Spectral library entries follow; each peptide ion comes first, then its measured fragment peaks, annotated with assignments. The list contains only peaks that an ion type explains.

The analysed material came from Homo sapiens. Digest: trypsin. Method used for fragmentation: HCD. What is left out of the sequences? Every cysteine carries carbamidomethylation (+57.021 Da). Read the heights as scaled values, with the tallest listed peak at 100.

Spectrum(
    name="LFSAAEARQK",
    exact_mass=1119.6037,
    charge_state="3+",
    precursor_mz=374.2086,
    mz=[120.081, 233.165, 702.389, 502.310, 131.081, 631.350, 159.076, 351.698, 129.102, 430.732, 217.097, 207.112, 773.426, 147.113, 201.086, 230.113, 387.216, 130.086, 485.285, 613.339, 235.108, 261.160],
    I=[100, 52, 44, 44, 40, 36, 26, 17, 16, 14, 12, 12, 12, 10, 10, 9, 8, 7, 6, 6, 6, 5],
    annotation=["immonium F", "a2", "y6", "y4", "internal-SA-CO", "y5", "internal-SA", "y6²⁺", "y1-H2O", "y8²⁺", "internal-FS-H2O", "internal-FS-CO", "y7", "y1", "internal-AE", "internal-SAA", "y7²⁺", "y1-NH3", "y4-NH3", "y5-H2O", "internal-FS", "b2"]
)
Confidence in the match: 99%